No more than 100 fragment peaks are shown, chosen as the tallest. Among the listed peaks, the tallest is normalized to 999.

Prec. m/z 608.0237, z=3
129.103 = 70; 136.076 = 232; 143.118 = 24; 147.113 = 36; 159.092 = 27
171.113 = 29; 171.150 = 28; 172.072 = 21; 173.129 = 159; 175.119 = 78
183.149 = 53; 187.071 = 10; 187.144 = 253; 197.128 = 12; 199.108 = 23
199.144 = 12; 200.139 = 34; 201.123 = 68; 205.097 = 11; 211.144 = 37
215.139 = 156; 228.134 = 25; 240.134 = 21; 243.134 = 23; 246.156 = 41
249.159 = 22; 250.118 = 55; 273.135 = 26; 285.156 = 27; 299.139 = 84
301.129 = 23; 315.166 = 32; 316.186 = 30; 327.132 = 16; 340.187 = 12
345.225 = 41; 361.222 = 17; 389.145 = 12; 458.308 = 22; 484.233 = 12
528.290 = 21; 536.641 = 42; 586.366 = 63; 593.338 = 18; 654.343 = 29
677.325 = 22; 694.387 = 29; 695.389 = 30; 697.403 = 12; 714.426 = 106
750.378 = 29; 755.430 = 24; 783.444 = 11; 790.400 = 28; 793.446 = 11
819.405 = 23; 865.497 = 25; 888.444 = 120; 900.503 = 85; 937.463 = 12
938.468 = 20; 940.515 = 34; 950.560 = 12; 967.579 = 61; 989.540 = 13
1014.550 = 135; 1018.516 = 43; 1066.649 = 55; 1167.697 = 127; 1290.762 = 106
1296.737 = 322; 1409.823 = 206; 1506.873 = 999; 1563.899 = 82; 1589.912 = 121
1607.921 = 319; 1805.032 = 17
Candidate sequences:
- TLTPLETVGLLRPQGAR: 99%
Modified residues: none; Calculated monoisotopic mass: 1821.0472 Da; Precursor mass error: +1.1 ppm; Matched intensity: 61%; Backbone bonds with an ion: 10 of 16; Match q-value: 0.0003; Precursor neutral mass: 1821.049 Da
Peak labels: 143.118 int GL-CO, 171.113 int GL, 173.129 int TV-CO, 175.119 y1, 183.149 int PL-CO, 187.144 a2, 197.128 b2-H2O, 199.108 int TP, 201.123 int TV, 211.144 int PL, 215.139 b2, 243.134 int LE, 246.156 y2, 316.186 b3, 340.187 int PLE, 528.290 y5, 950.560 y9-NH3, 967.579 y9, 1066.649 y10, 1167.697 y11, 1296.737 y12, 1409.823 y13, 1506.873 y14, 1589.912 y15-H2O, 1607.921 y15

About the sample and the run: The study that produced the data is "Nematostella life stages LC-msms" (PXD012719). This one is from Nematostella vectensis. Enzyme used for proteolysis: trypsin. Mass spectrometer used: Q Exactive. Fragments with a clear isotope pattern were recalculated as singly charged ions.